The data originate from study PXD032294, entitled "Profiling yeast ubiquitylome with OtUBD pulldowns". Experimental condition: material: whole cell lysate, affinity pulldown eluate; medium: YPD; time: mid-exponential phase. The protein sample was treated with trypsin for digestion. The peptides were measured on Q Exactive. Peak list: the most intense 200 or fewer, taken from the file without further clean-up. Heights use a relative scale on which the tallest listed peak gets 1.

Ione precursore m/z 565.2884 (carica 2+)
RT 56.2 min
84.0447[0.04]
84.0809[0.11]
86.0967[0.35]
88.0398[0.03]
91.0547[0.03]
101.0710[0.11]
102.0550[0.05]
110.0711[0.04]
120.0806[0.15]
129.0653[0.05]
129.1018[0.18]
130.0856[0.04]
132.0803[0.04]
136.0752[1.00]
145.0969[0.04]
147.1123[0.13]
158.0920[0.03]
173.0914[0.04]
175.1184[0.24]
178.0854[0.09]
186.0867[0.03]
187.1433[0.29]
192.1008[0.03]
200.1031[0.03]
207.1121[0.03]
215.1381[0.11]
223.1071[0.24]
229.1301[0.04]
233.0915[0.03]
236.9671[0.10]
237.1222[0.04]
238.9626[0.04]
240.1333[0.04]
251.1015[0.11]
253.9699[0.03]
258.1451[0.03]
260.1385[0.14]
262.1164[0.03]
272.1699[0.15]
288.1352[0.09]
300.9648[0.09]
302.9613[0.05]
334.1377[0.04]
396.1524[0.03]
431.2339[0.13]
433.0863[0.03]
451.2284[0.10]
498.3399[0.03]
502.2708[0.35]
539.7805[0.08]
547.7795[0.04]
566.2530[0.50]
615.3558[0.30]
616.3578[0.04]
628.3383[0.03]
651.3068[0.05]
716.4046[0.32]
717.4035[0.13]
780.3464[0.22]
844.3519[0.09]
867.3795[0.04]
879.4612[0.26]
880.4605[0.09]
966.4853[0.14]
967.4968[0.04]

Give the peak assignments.
175.1184  y1
431.2339  y3
502.2708  y4
615.3558  y5
716.4046  y6
879.4612  y7
966.4853  y8
251.1015  b2
158.0920  y1-NH3
233.0915  b2-H2O
396.1524  b3-H2O
223.1071  a2
187.1433  int TL-CO
200.1031  int AQ
215.1381  int TL
84.0447  imm Q-NH3
86.0967  imm L/I
101.0710  imm Q
136.0752  imm Y
616.3578  y5 iso1
717.4035  y6 iso1
880.4605  y7 iso1
967.4968  y8 iso1

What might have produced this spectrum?
YSYTLAQQR (confidence 90%)